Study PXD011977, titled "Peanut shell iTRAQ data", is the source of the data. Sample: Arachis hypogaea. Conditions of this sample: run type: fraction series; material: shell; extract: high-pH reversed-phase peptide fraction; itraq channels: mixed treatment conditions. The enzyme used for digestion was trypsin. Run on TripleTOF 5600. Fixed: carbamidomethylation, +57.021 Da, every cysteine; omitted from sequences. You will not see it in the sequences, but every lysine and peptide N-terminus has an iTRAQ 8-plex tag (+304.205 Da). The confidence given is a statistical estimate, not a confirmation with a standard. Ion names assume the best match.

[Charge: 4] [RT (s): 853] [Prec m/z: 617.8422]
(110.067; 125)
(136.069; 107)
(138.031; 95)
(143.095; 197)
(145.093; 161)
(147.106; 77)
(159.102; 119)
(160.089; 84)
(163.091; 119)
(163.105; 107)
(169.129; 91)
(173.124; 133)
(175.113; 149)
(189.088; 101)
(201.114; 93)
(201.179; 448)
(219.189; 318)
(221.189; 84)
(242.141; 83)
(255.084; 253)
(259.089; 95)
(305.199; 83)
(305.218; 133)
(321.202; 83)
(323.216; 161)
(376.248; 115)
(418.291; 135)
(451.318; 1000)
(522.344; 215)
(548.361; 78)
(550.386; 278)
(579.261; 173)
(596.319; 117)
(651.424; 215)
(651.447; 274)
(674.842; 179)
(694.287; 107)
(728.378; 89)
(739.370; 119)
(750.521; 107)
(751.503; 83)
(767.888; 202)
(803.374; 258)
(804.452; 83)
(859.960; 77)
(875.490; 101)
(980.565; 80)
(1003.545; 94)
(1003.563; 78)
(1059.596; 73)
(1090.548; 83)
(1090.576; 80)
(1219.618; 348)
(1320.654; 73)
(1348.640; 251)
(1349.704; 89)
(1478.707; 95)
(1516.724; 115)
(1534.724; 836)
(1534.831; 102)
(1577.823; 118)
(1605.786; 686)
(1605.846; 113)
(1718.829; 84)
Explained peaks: b1 418.291, y1 451.318, y2 550.386, y3 651.424, b9^2 674.842, b10^2 739.370, b12^2 803.374, b6 1003.545, b7 1090.576, b8 1219.618, b9 1348.640, b11-H2O 1516.724, b11 1534.724, y12-NH3 1577.823, b12 1605.786, b13 1718.829
Proposed sequence: LRGENESEEEGAIVTVK
Posterior probability: 0.99
Modified residues: only the fixed ones | Calculated mass: 2467.3380 Da | Precursor mass error: +0.7 ppm | Intensity explained: 44% | Cleavages seen: 12 of 16 | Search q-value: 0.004 | Precursor neutral mass: 2467.340 Da | Cleavage: one end was not made by the enzyme | Order taken from the database: R2-E6